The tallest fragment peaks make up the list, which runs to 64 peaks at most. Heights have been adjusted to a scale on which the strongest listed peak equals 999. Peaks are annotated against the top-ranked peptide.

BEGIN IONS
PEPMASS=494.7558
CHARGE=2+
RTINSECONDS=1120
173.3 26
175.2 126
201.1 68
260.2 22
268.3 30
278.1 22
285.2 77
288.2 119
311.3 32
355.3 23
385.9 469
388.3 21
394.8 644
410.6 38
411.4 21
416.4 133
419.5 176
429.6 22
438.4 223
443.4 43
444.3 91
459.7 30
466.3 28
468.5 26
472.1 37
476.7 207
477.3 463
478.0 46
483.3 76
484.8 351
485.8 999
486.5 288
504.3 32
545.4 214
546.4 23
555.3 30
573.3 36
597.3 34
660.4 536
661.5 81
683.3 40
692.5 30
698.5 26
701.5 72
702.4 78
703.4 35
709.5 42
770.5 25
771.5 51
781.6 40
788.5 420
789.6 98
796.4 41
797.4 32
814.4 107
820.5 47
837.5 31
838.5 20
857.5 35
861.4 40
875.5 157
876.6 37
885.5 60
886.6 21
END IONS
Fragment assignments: 175.2 y1 | 288.2 y2 | 416.4 y3 | 545.4 y4 | 660.4 y5 | 788.5 y6 | 394.8 y6²⁺ | 875.5 y7 | 438.4 y7²⁺ | 444.3 b4 | 573.3 b5 | 701.5 b6 | 814.4 b7 | 770.5 y6-H2O | 771.5 y6-NH3 | 385.9 y6-H2O²⁺ | 857.5 y7-H2O | 311.3 b3-H2O | 555.3 b5-H2O | 683.3 b6-H2O | 796.4 b7-H2O | 173.3 a2 | 485.8 precursor-H2O²⁺ | 546.4 y4+i | 661.5 y5+i | 789.6 y6+i | 876.6 y7+i
Interpretation: LSQDEQIR (prob. 0.99)
Modifications: none; Mass error: -1.5 ppm; Intensity explained: 64%; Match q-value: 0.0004; Measured neutral mass: 987.497 Da; Order not fixed by the main ion series: none

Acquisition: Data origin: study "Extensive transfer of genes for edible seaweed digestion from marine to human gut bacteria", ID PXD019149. Organism: Bacteroides thetaiotaomicron. Experimental condition: strain: 3731. Protease: trypsin. Tandem mass spectra were obtained on LTQ Orbitrap Classic by means of CID fragmentation. MS2 resolution: low (0.5 m/z tolerance).